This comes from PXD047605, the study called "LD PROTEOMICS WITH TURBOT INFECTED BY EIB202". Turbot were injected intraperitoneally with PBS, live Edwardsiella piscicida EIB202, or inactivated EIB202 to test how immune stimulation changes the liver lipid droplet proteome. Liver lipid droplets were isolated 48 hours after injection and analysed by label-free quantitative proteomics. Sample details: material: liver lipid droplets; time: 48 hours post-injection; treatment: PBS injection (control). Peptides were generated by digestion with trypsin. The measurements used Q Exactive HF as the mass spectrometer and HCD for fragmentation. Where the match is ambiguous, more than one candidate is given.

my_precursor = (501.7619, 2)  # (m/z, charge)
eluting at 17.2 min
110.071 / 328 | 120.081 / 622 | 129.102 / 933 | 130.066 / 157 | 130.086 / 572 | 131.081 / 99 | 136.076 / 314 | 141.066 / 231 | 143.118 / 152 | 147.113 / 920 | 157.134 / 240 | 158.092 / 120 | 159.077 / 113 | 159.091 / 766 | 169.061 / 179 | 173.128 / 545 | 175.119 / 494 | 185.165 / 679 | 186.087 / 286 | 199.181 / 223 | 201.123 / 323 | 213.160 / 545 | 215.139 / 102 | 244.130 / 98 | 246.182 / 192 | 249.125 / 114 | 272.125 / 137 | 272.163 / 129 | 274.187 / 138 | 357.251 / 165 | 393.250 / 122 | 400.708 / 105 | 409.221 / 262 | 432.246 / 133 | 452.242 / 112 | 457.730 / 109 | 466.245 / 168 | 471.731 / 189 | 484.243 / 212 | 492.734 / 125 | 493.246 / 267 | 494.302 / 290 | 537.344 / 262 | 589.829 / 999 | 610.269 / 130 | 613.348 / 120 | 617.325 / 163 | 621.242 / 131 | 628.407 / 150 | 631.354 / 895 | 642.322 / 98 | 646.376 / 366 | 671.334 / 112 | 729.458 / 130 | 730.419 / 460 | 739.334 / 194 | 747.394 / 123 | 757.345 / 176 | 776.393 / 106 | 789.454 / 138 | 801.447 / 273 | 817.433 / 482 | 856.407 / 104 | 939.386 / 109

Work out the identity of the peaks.
110.071 imm. H; 120.081 imm. F; 129.102 y1-H2O; 130.086 y1-NH3; 147.113 y1; 158.092 a2; 159.091 imm. W; 169.061 b2-NH3; 186.087 b2; 246.182 y2; 249.125 internal-TF; 393.250 y3; 400.708 y6-NH3²⁺; 409.221 y6²⁺; 457.730 y7-NH3²⁺; 466.245 y7²⁺; 493.246 prec-NH3²⁺; 494.302 y4; 610.269 b5; 613.348 y5-H2O; 631.354 y5; 739.334 b6-H2O; 757.345 b6; 817.433 y6; 856.407 b7

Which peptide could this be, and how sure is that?
ANWHTFVK
Probability correct: 99%

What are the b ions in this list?
b2, b5, b6 and b7.